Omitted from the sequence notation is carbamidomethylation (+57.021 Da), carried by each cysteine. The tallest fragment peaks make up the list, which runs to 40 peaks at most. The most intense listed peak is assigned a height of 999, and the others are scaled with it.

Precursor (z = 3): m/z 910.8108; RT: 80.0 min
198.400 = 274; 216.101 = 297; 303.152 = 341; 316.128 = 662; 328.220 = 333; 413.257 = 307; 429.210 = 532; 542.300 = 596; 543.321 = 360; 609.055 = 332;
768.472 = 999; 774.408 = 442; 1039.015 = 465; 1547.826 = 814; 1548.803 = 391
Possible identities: {"LLWEIGVDQEPDLGYSFPKPTVAR": 0.60}
Peak annotations:
316.128	int. WE
413.257	b3
429.210	int. LWE
542.300	b4
543.321	y5
768.472	y7
774.408	y14^2
1547.826	y14

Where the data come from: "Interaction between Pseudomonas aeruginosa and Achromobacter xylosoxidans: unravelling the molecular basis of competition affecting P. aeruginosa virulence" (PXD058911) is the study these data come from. Organisms in this study: Pseudomonas aeruginosa and Achromobacter xylosoxidans. The protein sample was treated with trypsin for digestion. Mass spectrometer used: Q Exactive HF.